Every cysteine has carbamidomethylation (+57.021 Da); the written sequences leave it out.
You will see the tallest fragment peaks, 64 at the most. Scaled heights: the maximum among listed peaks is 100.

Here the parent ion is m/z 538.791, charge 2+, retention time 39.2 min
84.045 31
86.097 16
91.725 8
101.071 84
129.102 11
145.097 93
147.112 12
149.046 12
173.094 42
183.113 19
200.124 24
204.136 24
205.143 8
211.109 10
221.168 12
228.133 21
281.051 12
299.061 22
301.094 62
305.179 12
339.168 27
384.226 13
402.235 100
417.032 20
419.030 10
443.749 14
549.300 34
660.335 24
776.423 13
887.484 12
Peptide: TAQVQFPTGK
Assignment confidence: near certain
Alternative assignments: nothing close
Elemental formula: C48H77N13O15 | Matched intensity: 64% | Cleavages seen: 7 of 9 | Source protein: Oligopeptide transport system permease protein AmiC (amiC, P0A4M7) | Protein positions: 226-235 | Measured neutral mass: 1075.567 Da
Explained peaks:
| m/z | ion |
|---|---|
| 402.235 | y4 |
| 145.097 | a2 |
| 101.071 | imm(Q) |
| 173.094 | b2 |
| 549.300 | y5 |
| 84.045 | imm(Q-NH3) |
| 204.136 | y2 |
| 660.335 | y6-NH3 |
| 228.133 | int QV |
| 384.226 | y4-H2O |
| 776.423 | y7 |
| 305.179 | y3 |
| 147.112 | y1 |
| 129.102 | y1-H2O |

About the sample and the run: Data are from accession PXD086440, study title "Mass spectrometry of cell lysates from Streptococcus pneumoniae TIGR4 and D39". Species in the dataset: Streptococcus pneumoniae TIGR4 and Streptococcus pneumoniae D39. The sample: strain: TIGR4; genotype: wild type; material: cell lysate; extract: size-exclusion fractions 4-5, >10 kDa, SDS-PAGE band. Protease: trypsin. Measured on Q Exactive HF.